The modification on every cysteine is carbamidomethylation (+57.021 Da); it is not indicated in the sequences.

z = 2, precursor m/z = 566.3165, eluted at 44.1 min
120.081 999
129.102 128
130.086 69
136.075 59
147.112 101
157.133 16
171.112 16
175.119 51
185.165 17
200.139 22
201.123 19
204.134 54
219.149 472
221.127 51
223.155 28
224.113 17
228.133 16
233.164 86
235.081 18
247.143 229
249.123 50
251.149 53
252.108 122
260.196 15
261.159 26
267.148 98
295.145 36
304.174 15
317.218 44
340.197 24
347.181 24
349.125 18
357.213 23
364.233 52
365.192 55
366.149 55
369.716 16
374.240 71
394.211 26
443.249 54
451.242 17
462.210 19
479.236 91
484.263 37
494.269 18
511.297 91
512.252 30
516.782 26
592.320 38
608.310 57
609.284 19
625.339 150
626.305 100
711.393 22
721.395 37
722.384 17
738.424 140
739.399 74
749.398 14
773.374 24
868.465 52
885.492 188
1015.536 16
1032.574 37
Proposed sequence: VFFINHNIK - 0.99
Mods: none
Chemical formula: C55H82N14O12
Monoisotopic mass: 1130.6237 Da
Backbone bonds with an ion: 8 of 8
Protein match: E3 ubiquitin-protein ligase NEDD4 (Nedd4, P46935)
Protein positions: 476-484
Species: Mus musculus
Residues whose order the peaks leave open: none
Fragment annotation:
- y1, 147.112
- y2, 260.196
- y3, 374.240
- y4, 511.297
- y5, 625.339
- y6, 738.424
- y6++, 369.716
- y7, 885.492
- y7++, 443.249
- y8++, 516.782
- b2, 247.143
- b3, 394.211
- y1-H2O, 129.102
- y1-NH3, 130.086
- y3-NH3, 357.213
- y4-NH3, 494.269
- y5-NH3, 608.310
- y6-NH3, 721.395
- y7-NH3, 868.465
- y8-NH3, 1015.536
- b8-H2O++, 484.263
- a2, 219.149
- int IN-CO, 200.139
- int NH-CO, 224.113
- int IN, 228.133
- int FI-CO, 233.164
- int NH, 252.108
- int FI, 261.159
- int FF-CO, 267.148
- int FF, 295.145
- int INH, 365.192
- int NHN, 366.149
- int INHN, 479.236
- imm F, 120.081

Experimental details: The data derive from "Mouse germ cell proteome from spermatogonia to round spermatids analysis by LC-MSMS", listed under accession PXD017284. Sample: Mus musculus. Sample conditions: material: male germ cells; fraction: fraction 5. The proteins had been digested by trypsin. Measured on Q Exactive HF (HCD).